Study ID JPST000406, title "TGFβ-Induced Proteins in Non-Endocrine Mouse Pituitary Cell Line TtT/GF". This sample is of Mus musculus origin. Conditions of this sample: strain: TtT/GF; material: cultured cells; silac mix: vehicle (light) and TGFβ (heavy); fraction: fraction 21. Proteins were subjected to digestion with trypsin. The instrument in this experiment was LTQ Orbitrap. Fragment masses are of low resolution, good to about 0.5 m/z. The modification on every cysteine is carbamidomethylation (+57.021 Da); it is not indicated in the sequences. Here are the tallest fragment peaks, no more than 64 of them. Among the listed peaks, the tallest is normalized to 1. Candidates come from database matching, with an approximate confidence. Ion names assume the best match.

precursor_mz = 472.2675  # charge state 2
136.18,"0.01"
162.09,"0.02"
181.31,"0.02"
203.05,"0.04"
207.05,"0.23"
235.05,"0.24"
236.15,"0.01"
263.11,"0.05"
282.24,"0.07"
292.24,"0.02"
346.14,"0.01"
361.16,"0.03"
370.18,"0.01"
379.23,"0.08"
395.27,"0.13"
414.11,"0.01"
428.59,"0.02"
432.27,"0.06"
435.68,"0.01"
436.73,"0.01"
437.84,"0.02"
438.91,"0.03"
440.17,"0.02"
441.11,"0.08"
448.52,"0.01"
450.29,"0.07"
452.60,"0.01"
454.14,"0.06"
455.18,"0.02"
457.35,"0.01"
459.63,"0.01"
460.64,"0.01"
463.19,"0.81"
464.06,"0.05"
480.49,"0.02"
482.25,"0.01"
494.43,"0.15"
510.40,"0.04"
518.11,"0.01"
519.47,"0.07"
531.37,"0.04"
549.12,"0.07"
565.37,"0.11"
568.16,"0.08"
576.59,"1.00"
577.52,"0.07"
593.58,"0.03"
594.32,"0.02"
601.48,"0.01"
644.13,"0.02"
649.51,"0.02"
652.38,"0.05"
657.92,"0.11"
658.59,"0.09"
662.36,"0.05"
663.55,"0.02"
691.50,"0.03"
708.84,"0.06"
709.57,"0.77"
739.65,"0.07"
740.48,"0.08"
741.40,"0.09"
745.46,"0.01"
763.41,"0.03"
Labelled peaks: 282.24 y2, 395.27 y3, 494.43 y4, 565.37 y5, 652.38 y6, 709.57 y7, 235.05 b2, 379.23 b4, 450.29 b5, 662.36 b7, 763.41 b8, 691.50 y7-H2O, 361.16 b4-H2O, 432.27 b5-H2O, 531.37 b6-H2O, 207.05 a2, 463.19 precursor-H2O++, 663.55 b7 M+1
Best hit: SFGSAVLTR[+6.0201] (0.99)
PTMs: a heavy SILAC label on R9
Chemical formula: C35[13C]6H68N12O13
Calculated mass: 942.5230 Da
Intensity explained: 53%
Cleavages seen: 7 of 8
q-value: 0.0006
Protein match: Aquaporin-1 (Aqp1, Q02013)
Protein positions: 196-204
Taxon: Mus musculus
Precursor neutral mass: 942.520 Da
Order not fixed by the main ion series: S1-F2